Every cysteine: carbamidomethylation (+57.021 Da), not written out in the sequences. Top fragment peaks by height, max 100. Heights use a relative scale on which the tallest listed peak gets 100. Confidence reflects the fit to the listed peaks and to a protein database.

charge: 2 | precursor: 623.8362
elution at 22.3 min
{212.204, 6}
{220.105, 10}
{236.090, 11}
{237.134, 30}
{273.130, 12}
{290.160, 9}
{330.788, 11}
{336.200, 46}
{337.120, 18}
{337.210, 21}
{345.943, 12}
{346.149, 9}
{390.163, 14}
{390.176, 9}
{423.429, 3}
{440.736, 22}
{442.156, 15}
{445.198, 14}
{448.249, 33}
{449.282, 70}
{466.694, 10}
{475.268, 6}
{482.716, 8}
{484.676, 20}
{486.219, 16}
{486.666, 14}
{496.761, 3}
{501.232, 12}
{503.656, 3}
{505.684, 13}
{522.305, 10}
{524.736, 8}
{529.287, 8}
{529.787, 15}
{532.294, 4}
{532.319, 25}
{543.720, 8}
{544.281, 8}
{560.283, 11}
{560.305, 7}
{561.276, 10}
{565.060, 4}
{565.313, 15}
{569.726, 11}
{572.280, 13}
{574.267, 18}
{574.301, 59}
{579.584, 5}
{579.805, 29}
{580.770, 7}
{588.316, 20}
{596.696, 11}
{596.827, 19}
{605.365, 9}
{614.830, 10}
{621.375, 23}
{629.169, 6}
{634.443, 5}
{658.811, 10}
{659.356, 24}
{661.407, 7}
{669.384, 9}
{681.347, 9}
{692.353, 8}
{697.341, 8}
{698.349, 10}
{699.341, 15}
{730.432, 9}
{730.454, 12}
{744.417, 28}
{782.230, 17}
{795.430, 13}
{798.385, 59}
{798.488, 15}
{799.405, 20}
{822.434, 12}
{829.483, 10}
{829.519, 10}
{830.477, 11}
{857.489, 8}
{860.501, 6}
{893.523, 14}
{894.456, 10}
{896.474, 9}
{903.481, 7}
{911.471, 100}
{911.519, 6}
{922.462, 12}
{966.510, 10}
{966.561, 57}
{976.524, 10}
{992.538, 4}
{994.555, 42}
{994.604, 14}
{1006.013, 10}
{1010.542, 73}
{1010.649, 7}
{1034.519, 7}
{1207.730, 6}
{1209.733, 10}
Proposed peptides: {"VHVLTHGLHYA": "99%"}
Calculated monoisotopic mass: 1245.6618 Da | Mass error: -3.2 ppm | Bonds covered: 9 of 10 | Protein's organism: Caulobacter vibrioides | Observed mass: 1245.658 Da | Termini: one end was not made by the enzyme | Order not shown by the fragments: Y10-A11
What each peak is: b2+ = 237.134, b3+ = 336.200, y3+ = 390.176, b4+ = 449.282, y9-H2O++ = 496.761, b5-H2O+ = 532.319, y5+ = 560.283, y10++ = 574.301, precursor-H2O++ = 614.830, b6-H2O+ = 669.384, y6+ = 697.341, b7+ = 744.417, y7+ = 798.385, b8+ = 857.489, y8+ = 911.471, a9+ = 966.561, y9-H2O+ = 992.538, b9+ = 994.555, y9+ = 1010.542

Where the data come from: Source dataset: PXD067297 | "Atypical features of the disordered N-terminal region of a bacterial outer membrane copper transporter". Biological source: Caulobacter vibrioides NA1000. The sample was digested using trypsin. The mass spectrometer used for acquisition was timsTOF Pro.